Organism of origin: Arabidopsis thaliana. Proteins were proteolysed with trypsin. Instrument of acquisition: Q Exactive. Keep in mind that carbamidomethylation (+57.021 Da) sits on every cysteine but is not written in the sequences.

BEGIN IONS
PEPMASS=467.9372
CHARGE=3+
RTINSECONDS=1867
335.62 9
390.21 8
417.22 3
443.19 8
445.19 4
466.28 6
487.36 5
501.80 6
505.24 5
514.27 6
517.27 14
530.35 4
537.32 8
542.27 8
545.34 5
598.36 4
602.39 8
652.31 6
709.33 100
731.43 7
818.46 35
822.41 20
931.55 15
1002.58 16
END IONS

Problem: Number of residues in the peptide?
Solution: 13 residues long.

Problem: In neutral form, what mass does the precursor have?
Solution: That works out to 1400.790 Da: (m/z − 1.00728) × 3.

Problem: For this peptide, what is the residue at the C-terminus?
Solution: Lysine [K].

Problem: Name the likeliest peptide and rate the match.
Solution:
* SQIAALSEDIVKK, high

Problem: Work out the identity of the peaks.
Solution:
- y7, 818.46
- y9, 1002.58
- y8, 931.55
- y5, 602.39
- y10++, 537.32
- y6, 731.43
- y8++, 466.28
- y9++, 501.80
- y4, 487.36
- int LSED, 445.19